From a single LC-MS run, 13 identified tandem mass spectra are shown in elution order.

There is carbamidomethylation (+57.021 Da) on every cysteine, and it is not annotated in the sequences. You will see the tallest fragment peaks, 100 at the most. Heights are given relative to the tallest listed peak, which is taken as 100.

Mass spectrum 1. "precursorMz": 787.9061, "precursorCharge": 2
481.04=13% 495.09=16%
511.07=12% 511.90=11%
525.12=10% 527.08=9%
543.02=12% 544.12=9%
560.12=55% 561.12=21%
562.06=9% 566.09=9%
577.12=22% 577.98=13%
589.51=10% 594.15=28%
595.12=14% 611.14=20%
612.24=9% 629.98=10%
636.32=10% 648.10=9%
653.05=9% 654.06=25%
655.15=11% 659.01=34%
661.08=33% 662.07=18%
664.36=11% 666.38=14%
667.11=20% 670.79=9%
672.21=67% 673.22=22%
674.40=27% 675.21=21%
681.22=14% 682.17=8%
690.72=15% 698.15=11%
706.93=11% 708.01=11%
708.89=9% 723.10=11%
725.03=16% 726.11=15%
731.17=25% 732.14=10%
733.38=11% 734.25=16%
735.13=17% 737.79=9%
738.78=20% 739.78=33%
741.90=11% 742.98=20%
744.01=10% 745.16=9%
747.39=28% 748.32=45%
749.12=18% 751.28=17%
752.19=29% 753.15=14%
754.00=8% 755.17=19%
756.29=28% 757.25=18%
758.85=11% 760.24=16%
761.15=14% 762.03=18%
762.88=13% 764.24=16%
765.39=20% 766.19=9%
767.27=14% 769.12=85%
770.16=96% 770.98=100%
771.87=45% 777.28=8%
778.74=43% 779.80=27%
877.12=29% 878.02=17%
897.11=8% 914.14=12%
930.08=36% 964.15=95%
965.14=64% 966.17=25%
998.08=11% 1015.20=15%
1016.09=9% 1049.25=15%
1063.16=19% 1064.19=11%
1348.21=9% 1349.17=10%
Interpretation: ILGNNVSSETPTSAGK, confident
Calculated mass: 1573.7948 Da
Stretches of unproven order: G3-N5, S8-E9, P11-K16
Marked peaks:
  560.12 y6
  661.08 y7
  877.12 y9
  964.15 y10
  1063.16 y11
  1348.21 y14
  611.14 b6
  698.15 b7
  914.14 b9
  1015.20 b10
  495.09 b5-NH3
  594.15 b6-NH3
  681.22 b7-NH3
  767.27 b8-H2O
  778.74 parent-H2O++
  561.12 y6 iso1
  595.12 b6-NH3 iso1
  612.24 b6 iso1
  662.07 y7 iso1
  878.02 y9 iso1
  965.14 y10 iso1
  1016.09 b10 iso1
  1064.19 y11 iso1

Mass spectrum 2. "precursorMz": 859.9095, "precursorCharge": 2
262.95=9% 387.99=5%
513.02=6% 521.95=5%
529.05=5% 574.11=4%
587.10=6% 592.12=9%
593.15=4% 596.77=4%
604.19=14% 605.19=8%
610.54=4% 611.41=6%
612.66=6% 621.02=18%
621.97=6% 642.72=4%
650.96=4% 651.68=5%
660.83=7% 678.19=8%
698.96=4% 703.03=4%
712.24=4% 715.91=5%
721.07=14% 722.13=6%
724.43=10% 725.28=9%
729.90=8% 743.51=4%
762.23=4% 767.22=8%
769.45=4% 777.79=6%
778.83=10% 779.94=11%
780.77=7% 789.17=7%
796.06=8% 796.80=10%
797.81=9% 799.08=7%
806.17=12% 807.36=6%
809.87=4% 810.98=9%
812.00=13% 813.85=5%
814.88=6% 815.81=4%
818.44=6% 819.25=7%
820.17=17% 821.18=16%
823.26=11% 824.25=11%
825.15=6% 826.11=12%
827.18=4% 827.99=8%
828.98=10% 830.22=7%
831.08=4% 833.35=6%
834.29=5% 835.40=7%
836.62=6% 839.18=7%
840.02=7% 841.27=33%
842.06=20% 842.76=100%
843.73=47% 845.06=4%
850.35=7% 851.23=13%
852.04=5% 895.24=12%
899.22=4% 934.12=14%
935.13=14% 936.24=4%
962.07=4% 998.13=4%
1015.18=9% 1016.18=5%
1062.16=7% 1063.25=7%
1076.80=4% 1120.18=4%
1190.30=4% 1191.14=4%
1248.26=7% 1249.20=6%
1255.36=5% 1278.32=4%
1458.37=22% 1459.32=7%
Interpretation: [+42.0106]-VEEEQKNVEEQTSK, probable
Calculated mass: 1717.8006 Da
Stretches of unproven order: V1-E4, Q5-K6, E10-K14
Marked peaks:
  592.12 y5
  721.07 y6
  820.17 y7
  934.12 y8
  1190.30 y10
  529.05 b4
  899.22 b7
  998.13 b8
  574.11 y5-H2O
  703.03 y6-H2O
  767.22 b6-H2O
  593.15 y5 iso1
  722.13 y6 iso1

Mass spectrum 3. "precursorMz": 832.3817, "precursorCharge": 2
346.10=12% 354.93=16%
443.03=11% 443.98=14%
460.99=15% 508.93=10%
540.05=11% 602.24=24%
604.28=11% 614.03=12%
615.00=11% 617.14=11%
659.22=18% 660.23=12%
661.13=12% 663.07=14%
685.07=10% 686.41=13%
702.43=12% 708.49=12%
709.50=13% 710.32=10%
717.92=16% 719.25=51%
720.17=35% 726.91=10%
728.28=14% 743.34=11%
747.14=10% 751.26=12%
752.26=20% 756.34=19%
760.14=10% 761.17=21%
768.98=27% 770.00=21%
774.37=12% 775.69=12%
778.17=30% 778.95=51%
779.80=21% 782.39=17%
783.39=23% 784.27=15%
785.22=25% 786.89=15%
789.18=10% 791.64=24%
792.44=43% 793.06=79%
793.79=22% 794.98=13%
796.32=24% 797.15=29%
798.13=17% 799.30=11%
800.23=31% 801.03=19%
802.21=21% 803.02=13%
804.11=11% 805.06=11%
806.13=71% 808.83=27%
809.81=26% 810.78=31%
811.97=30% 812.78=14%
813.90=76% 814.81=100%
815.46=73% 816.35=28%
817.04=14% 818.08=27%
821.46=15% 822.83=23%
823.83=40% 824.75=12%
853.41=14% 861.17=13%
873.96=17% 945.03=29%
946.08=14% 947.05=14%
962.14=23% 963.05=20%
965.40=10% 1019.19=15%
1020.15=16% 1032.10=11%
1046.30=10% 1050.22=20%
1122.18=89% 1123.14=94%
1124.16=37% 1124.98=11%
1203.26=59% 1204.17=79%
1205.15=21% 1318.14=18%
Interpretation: DGSSNPSGGADPLYAGAK, probable
Calculated mass: 1662.7485 Da
Stretches of unproven order: D1-S4, P6-S7, G9-D11, P12-L13, A15-K18
Marked peaks:
  346.10 y4
  508.93 y5
  719.25 y7
  962.14 y10
  1019.19 y11
  1203.26 y13
  602.24 y13++
  659.22 y14++
  460.99 b5
  945.03 b11
  443.03 b5-H2O
  443.98 b5-NH3
  540.05 b6-H2O
  685.07 b8-NH3
  946.08 b11 iso1

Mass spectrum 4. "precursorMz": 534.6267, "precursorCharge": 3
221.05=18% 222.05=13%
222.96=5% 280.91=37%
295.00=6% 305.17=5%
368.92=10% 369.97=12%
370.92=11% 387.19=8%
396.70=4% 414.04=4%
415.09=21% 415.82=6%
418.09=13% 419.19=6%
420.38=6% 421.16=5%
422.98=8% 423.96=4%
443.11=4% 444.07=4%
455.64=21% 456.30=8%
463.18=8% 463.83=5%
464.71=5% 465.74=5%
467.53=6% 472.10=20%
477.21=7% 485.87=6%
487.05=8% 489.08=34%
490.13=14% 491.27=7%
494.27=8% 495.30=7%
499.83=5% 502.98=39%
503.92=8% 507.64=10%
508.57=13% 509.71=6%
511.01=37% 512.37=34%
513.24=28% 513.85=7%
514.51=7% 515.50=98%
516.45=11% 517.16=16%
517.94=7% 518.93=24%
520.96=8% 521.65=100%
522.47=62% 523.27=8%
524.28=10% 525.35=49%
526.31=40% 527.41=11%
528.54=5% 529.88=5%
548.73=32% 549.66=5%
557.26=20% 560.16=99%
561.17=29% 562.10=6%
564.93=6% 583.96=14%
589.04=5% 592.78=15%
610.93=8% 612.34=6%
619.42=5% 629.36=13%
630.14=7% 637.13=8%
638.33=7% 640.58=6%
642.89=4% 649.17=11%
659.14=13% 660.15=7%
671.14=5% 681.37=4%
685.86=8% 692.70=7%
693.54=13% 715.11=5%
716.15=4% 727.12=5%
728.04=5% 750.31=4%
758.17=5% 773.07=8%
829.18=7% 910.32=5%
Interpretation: FRLPEDANVAAISAK, confident
Calculated mass: 1600.8573 Da
Stretches of unproven order: F1-D6, S13-K15
Marked peaks:
  305.17 y3
  418.09 y4
  489.08 y5
  560.16 y6
  659.14 y7
  387.19 y8++
  758.17 b6
  415.09 b7++
  521.65 b9++
  557.26 b10++
  592.78 b11++
  649.17 b12++
  472.10 b8++ or y5-NH3
  490.13 y5 iso1
  561.17 y6 iso1
  660.15 y7 iso1

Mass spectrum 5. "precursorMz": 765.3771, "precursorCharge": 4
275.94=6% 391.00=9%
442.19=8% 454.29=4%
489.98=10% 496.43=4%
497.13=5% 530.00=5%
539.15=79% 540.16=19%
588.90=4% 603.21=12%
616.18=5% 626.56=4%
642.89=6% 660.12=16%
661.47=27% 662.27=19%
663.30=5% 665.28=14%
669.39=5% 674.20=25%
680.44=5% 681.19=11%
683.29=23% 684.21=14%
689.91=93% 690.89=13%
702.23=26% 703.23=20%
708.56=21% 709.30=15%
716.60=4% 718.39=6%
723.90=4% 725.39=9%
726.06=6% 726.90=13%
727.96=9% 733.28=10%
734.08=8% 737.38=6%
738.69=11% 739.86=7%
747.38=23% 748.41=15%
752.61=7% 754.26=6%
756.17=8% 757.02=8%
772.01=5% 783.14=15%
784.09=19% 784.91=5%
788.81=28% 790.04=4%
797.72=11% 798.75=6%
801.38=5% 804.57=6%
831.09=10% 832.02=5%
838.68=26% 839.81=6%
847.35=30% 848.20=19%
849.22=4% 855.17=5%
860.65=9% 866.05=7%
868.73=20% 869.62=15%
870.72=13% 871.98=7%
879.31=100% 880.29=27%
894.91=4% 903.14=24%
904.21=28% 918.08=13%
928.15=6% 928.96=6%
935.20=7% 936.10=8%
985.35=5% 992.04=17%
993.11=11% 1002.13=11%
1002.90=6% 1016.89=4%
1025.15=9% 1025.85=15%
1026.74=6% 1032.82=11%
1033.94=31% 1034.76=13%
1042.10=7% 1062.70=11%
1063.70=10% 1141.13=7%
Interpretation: M[+15.9949]HLSATDYGPYLQNEPSPLHTTTLVEK, confident
Calculated mass: 3057.4754 Da
Stretches of unproven order: M1-Y8, P10-Y11, E15-K27
Marked peaks:
  847.35 y15++
  904.21 y16++
  603.21 y16+++
  1033.94 y18++
  689.91 y18+++
  1062.70 y19++
  683.29 b12++
  747.38 b13++
  804.57 b14++

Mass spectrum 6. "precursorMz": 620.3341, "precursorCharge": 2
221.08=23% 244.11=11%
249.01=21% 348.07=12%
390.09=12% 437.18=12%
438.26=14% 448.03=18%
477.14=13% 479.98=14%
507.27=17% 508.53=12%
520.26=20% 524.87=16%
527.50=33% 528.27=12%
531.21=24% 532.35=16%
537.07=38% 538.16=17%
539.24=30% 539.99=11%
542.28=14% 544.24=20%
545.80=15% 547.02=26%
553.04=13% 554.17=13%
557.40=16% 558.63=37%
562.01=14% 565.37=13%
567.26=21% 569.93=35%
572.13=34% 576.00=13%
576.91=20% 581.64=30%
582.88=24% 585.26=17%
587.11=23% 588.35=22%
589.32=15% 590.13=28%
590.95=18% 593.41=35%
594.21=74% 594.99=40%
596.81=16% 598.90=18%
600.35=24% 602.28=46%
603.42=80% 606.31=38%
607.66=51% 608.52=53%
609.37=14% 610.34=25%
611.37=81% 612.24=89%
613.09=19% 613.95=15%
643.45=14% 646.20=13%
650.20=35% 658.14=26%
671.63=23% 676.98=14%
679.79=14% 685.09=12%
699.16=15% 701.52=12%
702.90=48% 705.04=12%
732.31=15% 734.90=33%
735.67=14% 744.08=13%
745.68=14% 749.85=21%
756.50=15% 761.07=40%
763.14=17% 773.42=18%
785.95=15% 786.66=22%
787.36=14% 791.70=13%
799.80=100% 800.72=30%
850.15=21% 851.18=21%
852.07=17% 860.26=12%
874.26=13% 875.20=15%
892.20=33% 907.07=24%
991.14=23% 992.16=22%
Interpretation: TFVEIIFENK, confident
Calculated mass: 1238.6547 Da
Stretches of unproven order: E8-K10
Marked peaks:
  390.09 y3
  537.07 y4
  650.20 y5
  763.14 y6
  892.20 y7
  569.93 y9++
  249.01 b2
  348.07 b3
  477.14 b4
  590.13 b5
  572.13 b5-H2O
  221.08 a2
  611.37 parent-H2O++
  538.16 y4 iso1

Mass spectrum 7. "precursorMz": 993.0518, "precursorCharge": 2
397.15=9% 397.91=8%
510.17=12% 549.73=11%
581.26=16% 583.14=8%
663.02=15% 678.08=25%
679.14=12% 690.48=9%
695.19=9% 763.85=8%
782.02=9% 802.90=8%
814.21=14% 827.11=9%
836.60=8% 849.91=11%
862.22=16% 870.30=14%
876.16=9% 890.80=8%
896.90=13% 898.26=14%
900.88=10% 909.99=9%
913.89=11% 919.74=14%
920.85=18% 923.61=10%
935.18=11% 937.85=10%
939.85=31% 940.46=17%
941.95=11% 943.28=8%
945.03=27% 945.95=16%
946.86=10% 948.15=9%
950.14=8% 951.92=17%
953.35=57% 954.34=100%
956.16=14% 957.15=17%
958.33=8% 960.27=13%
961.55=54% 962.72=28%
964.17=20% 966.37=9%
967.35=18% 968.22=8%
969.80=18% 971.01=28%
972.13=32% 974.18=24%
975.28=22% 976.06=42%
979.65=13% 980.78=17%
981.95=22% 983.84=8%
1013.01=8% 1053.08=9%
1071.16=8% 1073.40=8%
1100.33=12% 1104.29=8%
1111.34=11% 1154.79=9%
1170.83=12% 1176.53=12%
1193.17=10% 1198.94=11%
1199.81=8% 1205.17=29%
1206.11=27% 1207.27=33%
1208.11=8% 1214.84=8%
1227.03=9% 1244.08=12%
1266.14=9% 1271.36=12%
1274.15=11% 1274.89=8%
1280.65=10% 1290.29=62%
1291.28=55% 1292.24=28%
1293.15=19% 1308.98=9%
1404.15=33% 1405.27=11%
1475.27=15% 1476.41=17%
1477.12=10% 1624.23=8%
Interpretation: LAVIIANPSNEDEFLLVK, probable
Calculated mass: 1984.0881 Da
Stretches of unproven order: L1-I4, P8-K18
Marked peaks:
  1290.29 y11
  397.15 b4
  510.17 b5
  581.26 b6
  1176.53 y10-NH3
  1291.28 y11 iso1

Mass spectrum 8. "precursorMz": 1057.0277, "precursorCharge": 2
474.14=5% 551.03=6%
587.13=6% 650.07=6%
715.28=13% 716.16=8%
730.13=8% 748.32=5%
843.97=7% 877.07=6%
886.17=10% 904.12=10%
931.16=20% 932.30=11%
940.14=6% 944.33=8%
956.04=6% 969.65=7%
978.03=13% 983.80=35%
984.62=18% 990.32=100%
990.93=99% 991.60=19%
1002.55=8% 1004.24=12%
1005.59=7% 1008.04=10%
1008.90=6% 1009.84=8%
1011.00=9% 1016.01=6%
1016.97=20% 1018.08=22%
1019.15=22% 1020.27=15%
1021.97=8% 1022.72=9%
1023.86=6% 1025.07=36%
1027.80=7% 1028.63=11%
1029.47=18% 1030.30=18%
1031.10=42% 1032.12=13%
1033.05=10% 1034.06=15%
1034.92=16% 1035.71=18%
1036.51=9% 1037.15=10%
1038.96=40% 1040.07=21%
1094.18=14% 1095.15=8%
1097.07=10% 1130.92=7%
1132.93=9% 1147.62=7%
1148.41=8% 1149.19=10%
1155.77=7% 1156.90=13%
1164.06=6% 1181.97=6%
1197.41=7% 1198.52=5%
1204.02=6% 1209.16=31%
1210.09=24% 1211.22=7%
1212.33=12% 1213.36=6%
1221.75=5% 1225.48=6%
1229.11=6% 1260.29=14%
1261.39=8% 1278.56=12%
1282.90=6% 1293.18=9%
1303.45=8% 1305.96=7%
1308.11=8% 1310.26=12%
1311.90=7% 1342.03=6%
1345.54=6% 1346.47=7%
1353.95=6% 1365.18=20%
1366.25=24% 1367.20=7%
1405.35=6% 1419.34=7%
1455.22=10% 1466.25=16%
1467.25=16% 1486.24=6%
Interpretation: LGFTDLTGVDYSEGAIDLAR, probable
Calculated mass: 2112.0375 Da
Stretches of unproven order: L1-L6, G8-V9, I16-R20
Marked peaks:
  587.13 y5
  715.28 y7
  843.97 y8
  931.16 y9
  1094.18 y10
  1209.16 y11
  1365.18 y13
  1466.25 y14
  904.12 b9
  1019.15 b10
  1455.22 b14
  730.13 b7-H2O
  886.17 b9-H2O
  932.30 y9 iso1
  1020.27 b10 iso1
  1095.15 y10 iso1
  1210.09 y11 iso1
  1467.25 y14 iso1

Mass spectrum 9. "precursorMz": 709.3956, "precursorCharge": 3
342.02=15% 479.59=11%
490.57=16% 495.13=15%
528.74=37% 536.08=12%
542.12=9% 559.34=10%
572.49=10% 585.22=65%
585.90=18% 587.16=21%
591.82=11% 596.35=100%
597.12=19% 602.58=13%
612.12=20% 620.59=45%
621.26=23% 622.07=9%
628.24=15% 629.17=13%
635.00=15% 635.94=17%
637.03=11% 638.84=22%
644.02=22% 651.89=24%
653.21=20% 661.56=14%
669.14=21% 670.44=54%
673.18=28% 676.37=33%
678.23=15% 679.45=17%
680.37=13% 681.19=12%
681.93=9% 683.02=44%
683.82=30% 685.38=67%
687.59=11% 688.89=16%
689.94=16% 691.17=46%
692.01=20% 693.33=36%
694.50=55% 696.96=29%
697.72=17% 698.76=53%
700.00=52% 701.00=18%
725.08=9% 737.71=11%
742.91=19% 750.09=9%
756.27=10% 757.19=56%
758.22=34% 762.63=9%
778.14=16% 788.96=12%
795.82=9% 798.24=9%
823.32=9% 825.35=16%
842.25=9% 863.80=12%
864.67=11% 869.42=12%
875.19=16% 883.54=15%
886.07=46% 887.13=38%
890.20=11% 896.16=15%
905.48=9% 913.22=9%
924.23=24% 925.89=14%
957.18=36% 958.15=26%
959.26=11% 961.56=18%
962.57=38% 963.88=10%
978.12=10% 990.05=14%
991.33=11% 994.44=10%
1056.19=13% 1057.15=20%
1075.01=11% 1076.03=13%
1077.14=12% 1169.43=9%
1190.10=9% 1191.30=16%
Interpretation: TAQVSASLQAVLAEPETLIGK, probable
Calculated mass: 2125.1630 Da
Stretches of unproven order: T1-Q3, S5-V11, L12-E14, P15-E16, T17-L18, I19-K21
Marked peaks:
  757.19 y7
  863.80 y17++
  913.22 y18++
  1056.19 b11
  528.74 b11++
  685.38 b14++
  798.24 b16++
  905.48 b18++
  585.22 y11++ or b12++
  620.59 y12++ or b13++
  886.07 y8 or b9
  957.18 y9 or b10
  1169.43 y11 or b12

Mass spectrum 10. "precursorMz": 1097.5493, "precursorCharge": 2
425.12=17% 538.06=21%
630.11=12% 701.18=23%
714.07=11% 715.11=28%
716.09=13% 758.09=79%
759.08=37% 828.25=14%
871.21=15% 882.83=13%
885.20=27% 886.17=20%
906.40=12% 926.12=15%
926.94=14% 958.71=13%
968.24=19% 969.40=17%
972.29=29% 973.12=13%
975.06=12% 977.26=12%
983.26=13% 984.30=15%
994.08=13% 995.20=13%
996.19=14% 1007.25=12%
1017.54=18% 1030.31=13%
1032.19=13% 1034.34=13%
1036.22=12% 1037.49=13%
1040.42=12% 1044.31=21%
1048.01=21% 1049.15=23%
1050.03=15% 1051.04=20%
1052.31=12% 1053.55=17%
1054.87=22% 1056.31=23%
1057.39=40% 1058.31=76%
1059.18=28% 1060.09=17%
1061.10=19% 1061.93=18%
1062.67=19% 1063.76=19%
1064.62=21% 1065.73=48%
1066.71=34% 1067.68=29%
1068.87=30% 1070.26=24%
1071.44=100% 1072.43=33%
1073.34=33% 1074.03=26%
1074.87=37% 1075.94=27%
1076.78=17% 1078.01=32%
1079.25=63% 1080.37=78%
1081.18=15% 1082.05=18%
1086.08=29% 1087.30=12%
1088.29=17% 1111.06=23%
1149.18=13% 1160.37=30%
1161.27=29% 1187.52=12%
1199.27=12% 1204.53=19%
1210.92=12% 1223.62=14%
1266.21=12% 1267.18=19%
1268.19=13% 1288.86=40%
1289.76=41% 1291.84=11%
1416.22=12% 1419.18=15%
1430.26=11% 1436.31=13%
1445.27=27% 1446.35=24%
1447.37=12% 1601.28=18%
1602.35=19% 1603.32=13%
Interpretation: LSSAAYGVDMLNTIGYIYSR, probable
Calculated mass: 2193.0776 Da
Stretches of unproven order: L1-A5, Y6-M10, L11-N12, Y18-R20
Marked peaks:
  425.12 y3
  538.06 y4
  701.18 y5
  758.09 y6
  871.21 y7
  972.29 y8
  1199.27 y10
  882.83 y15++
  995.20 b10
  1436.31 b14
  977.26 b10-H2O
  1088.29 parent-H2O++
  759.08 y6 iso1
  973.12 y8 iso1

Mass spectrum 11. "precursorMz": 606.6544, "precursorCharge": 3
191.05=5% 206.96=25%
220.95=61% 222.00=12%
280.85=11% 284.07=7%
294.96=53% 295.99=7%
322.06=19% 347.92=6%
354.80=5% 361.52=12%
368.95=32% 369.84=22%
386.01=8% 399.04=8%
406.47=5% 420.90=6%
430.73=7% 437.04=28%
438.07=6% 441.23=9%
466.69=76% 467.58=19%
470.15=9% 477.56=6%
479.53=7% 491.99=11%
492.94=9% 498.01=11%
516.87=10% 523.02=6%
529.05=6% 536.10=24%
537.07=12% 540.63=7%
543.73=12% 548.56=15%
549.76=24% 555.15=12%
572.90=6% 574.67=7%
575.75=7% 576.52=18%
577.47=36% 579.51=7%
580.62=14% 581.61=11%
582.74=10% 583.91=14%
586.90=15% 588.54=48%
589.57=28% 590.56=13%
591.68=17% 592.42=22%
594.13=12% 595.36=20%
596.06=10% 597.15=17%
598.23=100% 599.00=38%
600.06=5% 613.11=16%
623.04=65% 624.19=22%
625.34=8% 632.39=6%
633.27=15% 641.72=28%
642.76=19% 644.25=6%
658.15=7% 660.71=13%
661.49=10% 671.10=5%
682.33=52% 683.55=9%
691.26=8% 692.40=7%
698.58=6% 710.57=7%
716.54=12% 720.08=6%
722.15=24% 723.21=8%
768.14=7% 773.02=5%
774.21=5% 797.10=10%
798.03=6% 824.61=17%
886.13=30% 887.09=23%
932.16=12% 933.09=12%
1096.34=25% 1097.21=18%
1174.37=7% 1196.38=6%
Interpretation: GILEVCDVPLVSVDFR, confident
Calculated mass: 1816.9393 Da
Stretches of unproven order: G1-L3, E4-V8, F15-R16
Marked peaks:
  322.06 y2
  437.04 y3
  536.10 y4
  623.04 y5
  722.15 y6
  361.52 y6++
  466.69 y8++
  284.07 b3
  491.99 b9++
  1096.34 b10
  548.56 b10++
  598.23 b11++
  641.72 b12++
  691.26 b13++
  682.33 b13-H2O++
  438.07 y3 iso1
  624.19 y5 iso1
  723.21 y6 iso1
  1097.21 b10 iso1

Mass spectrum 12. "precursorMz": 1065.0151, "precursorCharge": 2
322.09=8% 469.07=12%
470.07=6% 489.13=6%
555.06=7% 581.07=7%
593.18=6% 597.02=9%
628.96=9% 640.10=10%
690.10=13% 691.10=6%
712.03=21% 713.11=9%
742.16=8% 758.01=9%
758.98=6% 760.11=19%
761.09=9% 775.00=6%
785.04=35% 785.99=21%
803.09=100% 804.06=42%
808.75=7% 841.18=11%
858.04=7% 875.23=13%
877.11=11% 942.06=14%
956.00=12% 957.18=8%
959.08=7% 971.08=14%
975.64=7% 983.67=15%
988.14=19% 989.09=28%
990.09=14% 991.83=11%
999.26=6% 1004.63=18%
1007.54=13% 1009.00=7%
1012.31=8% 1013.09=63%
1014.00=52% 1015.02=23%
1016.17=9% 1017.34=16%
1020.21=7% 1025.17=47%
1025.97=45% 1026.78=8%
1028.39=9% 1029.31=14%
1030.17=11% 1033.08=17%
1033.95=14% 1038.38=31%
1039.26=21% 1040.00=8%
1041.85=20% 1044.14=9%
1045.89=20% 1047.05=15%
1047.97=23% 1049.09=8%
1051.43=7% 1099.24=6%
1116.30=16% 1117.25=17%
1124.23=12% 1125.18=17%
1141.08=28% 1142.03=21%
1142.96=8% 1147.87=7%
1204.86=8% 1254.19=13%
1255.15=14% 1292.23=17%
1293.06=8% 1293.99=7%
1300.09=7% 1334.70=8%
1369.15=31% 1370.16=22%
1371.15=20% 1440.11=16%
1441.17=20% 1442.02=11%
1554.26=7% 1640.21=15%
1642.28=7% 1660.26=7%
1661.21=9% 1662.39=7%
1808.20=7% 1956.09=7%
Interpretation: VFEISLADLQGDEDQFFR, confident
Calculated mass: 2128.0113 Da
Stretches of unproven order: V1-E3, S5-A7, F17-R18
Marked peaks:
  322.09 y2
  469.07 y3
  597.02 y4
  712.03 y5
  841.18 y6
  956.00 y7
  1013.09 y8
  1141.08 y9
  1254.19 y10
  1369.15 y11
  877.11 y15++
  489.13 b4
  760.11 b7
  875.23 b8
  988.14 b9
  1116.30 b10
  1124.23 y9-NH3
  742.16 b7-H2O
  1099.24 b10-NH3
  1642.28 b15-H2O
  713.11 y5 iso1
  761.09 b7 iso1
  957.18 y7 iso1
  1014.00 y8 iso1
  1142.03 y9 iso1
  1370.16 y11 iso1

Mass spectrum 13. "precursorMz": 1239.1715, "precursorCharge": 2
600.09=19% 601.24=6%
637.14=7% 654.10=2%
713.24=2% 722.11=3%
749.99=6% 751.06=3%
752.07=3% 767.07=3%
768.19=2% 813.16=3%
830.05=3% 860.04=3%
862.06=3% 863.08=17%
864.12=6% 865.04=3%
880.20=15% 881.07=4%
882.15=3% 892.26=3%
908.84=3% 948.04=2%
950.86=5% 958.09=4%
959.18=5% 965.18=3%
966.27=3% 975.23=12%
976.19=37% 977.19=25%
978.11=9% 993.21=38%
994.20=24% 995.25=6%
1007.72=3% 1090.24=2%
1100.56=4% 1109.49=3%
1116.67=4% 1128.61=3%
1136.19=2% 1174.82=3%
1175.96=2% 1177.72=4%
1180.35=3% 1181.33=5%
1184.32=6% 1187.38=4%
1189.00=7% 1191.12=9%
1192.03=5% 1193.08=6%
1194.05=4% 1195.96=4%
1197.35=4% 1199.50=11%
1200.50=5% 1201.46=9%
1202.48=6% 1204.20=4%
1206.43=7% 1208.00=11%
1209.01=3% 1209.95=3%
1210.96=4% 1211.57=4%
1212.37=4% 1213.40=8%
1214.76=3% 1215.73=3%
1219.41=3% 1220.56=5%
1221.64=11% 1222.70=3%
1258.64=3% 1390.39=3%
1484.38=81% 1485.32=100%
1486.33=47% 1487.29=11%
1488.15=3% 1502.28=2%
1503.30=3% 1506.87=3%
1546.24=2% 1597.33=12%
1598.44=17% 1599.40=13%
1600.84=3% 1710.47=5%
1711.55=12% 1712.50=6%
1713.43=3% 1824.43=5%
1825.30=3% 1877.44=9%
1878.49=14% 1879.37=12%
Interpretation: GYNYGVILIPEGLIDFIPEVQK, confident
Calculated mass: 2476.3254 Da
Stretches of unproven order: G1-V6, L13-F16, P18-K22
Marked peaks:
  600.09 y5
  713.24 y6
  1201.46 y10
  1484.38 y13
  654.10 b6
  767.07 b7
  880.20 b8
  993.21 b9
  1090.24 b10
  1219.41 b11
  637.14 b6-NH3
  749.99 b7-NH3
  863.08 b8-NH3
  976.19 b9-NH3
  975.23 y8 or b9-H2O
  601.24 y5 iso1
  751.06 b7-NH3 iso1
  864.12 b8-NH3 iso1
  881.07 b8 iso1
  977.19 b9-NH3 iso1
  994.20 b9 iso1

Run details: The digesting enzyme was trypsin. Fragmentation was carried out by CID. MS2 resolution: low (0.5 m/z tolerance).